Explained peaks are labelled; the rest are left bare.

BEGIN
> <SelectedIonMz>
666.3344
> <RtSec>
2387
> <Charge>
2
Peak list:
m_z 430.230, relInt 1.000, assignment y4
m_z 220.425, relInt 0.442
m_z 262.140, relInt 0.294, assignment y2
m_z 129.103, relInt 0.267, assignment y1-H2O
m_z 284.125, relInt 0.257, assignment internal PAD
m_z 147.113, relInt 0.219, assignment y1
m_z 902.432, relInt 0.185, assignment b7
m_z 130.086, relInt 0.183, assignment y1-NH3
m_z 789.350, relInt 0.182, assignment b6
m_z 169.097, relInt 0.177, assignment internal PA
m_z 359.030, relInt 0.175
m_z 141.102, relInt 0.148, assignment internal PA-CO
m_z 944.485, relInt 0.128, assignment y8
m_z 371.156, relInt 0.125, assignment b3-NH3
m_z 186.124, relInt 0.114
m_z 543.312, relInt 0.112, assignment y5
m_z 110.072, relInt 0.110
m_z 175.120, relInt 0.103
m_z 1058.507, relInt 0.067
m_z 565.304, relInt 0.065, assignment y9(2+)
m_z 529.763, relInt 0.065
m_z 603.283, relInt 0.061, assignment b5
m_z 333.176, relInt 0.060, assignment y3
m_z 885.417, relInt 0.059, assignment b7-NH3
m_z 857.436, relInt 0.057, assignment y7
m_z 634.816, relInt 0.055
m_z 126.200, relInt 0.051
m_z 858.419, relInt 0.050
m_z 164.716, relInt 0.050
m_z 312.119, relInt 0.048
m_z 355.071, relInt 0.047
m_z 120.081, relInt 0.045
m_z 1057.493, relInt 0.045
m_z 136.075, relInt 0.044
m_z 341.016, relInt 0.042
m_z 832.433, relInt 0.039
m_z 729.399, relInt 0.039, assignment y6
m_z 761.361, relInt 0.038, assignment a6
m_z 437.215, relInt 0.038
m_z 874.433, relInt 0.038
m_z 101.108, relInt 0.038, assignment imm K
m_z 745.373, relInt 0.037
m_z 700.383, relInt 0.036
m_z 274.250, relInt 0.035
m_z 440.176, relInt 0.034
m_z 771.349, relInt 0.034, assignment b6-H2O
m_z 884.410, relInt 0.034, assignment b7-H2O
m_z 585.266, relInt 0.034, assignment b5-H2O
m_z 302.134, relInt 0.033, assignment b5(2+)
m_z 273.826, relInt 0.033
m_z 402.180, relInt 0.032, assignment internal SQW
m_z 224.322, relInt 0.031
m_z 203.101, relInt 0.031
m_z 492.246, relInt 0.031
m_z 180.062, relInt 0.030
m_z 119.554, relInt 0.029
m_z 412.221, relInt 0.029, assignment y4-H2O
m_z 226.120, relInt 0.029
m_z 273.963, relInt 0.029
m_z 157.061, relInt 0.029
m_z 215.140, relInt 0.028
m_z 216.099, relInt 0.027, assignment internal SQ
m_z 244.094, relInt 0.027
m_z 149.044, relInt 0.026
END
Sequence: SDK[Carbamidomethyl]SQWLPADK
Estimated probability: 75%
Observed mass: 1330.654 Da

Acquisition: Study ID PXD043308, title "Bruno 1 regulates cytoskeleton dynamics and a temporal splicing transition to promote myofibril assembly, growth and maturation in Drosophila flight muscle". The sample analysed here came from Drosophila melanogaster. Sample conditions: material: flight muscle. Proteins were digested with trypsin. Instrument: Q Exactive HF, HCD.